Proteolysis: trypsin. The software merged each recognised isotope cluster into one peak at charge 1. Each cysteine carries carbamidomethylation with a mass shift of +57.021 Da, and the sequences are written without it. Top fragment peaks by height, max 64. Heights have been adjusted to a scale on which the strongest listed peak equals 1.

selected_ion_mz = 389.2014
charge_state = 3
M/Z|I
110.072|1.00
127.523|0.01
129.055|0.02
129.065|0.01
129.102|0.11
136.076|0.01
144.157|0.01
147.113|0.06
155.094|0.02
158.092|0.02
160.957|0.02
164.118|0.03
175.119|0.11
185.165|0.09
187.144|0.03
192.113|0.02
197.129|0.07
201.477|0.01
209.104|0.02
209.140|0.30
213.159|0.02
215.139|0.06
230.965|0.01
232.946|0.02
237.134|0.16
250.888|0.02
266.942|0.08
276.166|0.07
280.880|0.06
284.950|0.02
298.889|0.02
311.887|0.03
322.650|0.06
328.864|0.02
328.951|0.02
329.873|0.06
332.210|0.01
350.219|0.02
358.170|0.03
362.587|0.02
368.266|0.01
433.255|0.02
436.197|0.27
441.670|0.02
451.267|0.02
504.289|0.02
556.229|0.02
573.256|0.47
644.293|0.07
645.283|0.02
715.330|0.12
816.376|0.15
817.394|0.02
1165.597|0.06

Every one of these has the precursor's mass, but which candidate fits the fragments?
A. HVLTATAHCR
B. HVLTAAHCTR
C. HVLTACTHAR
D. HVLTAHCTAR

Best fit: B
Matching b and y ions: 9 for A, 12 for B, 10 for C and 9 for D.

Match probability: 99%
Ions assigned: 175.12 y1, 276.17 y2, 436.20 y3, 573.26 y4, 644.29 y5, 322.65 y5++, 715.33 y6, 358.17 y6++, 816.38 y7, 237.13 b2, 350.22 b3, 451.27 b4, 158.09 y1-NH3, 556.23 y4-NH3, 332.21 b3-H2O, 433.26 b4-H2O, 504.29 b5-H2O, 209.14 a2, 1165.60 p, 185.17 int VL-CO, 187.14 int LT-CO, 197.13 int LT-H2O, 209.10 int AH, 213.16 int VL, 215.14 int LT, 110.07 Imm-H